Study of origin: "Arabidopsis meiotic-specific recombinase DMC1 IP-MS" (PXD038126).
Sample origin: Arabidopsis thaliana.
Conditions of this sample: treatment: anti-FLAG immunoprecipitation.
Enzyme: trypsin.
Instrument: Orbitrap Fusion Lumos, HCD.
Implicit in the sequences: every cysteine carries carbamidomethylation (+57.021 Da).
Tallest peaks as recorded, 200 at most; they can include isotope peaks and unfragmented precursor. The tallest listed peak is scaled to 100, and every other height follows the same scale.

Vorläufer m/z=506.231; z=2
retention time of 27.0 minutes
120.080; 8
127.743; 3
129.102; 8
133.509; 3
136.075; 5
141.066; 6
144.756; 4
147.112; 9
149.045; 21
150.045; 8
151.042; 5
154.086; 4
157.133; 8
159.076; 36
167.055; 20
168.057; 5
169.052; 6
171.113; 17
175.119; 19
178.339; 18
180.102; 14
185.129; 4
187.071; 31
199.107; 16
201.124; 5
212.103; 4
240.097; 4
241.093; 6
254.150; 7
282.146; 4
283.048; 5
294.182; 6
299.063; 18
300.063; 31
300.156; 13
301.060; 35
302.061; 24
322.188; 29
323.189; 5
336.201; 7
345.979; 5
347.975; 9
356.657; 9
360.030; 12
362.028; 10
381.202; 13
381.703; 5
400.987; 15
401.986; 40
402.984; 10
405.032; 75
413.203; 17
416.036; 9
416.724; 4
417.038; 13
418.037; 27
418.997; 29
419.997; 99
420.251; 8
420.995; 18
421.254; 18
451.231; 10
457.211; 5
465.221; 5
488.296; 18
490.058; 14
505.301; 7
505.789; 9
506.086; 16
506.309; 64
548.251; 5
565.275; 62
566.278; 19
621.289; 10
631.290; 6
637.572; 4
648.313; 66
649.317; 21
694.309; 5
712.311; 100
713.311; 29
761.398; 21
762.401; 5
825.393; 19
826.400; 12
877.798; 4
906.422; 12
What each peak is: 120.080: imm F, 159.076: a2, 175.119: y1, 187.071: b2, 282.146: b3-H2O, 300.156: b3, 322.188: y2, 323.189: y2 isotope, 356.657: y5^2, 381.202: y6-CH4SO^2, 381.703: y6-CH4SO^2 isotope, 413.203: y6^2, 451.231: y3, 548.251: y4-NH3, 565.275: y4, 566.278: y4 isotope, 648.313: y5-CH4SO, 649.317: y5-CH4SO isotope, 712.311: y5, 713.311: y5 isotope, 761.398: y6-CH4SO, 762.401: y6-CH4SO isotope, 825.393: y6, 826.400: y6 isotope
Leading candidate: DAIM(ox)NEFR
Conf.: secure, 99%
Competing matches: none close
Elemental formula: C42H66N12O15S | Calculated mass: 1010.4491 Da | Matched intensity: 38% | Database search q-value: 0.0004